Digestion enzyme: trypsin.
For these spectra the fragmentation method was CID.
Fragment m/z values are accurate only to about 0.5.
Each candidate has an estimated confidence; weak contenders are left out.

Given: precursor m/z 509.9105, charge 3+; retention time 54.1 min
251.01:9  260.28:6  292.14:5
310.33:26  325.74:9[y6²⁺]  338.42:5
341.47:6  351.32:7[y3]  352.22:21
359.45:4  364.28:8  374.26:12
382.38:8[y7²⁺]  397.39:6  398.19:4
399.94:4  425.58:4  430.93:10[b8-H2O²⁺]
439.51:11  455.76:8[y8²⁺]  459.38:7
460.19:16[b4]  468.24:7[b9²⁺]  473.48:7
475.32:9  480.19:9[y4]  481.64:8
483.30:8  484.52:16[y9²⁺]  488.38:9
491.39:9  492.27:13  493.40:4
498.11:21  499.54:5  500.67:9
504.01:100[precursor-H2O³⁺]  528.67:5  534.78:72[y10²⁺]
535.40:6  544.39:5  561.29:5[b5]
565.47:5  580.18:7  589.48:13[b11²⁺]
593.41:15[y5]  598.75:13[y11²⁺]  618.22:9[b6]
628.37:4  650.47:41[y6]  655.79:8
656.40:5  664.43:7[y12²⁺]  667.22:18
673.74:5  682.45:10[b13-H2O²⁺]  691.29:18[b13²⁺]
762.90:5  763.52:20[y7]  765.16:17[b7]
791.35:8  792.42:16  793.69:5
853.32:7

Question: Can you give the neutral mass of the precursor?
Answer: That works out to 1526.710 Da: (m/z − 1.00728) × 3.

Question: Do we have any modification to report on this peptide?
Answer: Yes, it is modified: oxidation on M7.

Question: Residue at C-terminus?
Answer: Lysine, written K.

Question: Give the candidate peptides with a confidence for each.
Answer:
  AEMQTGM[+15.9949]LGIEGFK, probability 0.99

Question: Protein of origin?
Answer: Lyzozyme M1 (1,4-beta-N-acetylmuramidase), GH25 family (SAMN02745229_03251, A0A1M6BYF4, Butyrivibrio fibrisolvens), residues 434 to 447.

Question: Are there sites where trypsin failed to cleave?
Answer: Count: 0.